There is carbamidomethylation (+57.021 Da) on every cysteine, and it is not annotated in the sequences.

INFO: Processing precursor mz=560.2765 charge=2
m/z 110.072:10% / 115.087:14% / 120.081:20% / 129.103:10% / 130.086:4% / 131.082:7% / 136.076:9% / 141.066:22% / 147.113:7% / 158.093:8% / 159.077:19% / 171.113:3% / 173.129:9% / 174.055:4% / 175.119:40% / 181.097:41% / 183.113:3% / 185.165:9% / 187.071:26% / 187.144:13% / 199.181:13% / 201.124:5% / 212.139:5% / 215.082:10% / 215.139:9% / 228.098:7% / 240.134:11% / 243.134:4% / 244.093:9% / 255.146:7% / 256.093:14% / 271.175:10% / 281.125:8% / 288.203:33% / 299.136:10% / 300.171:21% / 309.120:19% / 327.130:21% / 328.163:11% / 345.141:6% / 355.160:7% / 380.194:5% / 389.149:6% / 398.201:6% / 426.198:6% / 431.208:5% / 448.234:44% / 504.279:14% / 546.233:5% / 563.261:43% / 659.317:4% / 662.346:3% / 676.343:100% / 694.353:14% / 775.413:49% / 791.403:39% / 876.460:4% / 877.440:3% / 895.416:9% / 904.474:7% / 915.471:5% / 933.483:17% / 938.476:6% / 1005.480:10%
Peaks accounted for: 158.093 y1-NH3, 159.077 a2, 173.129 internal-TV-CO, 175.119 y1, 183.113 internal-TV-H2O, 187.071 b2, 201.124 internal-TV, 244.093 b3, 271.175 y2-NH3, 288.203 y2, 327.130 b4-H2O, 345.141 b4, 389.149 internal-IDC, 426.198 b5-H2O, 431.208 y3-NH3, 448.234 y3, 546.233 y4-NH3, 563.261 y4, 659.317 y5-NH3, 676.343 y5, 775.413 y6, 876.460 y7, 915.471 y8-H2O, 933.483 y8
Suggested sequence: ADGTVIDCLR
P(correct): 99%
Modifications: only the fixed ones; Chemical formula: C45H78N14O17S; Mass error: -0.5 ppm; Neutral mass: 1118.538 Da

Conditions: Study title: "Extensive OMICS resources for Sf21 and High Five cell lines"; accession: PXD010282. Organisms in this study: Spodoptera frugiperda and Trichoplusia ni. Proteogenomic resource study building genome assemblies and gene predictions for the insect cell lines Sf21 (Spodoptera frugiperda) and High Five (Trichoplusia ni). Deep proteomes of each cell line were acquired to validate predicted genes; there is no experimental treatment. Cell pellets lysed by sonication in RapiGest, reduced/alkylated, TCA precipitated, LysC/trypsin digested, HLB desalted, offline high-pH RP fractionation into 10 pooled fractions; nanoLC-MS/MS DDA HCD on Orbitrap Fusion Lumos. Conditions of this sample: strain: Sf21; material: cells; extract: tryptic peptides, high pH reversed-phase prefractionated; method: MaxQuant Andromeda peak list, HCD FTMS. enzyme=trypsin. Processing: isotope clusters collapsed and converted to charge 1; other peaks left as measured.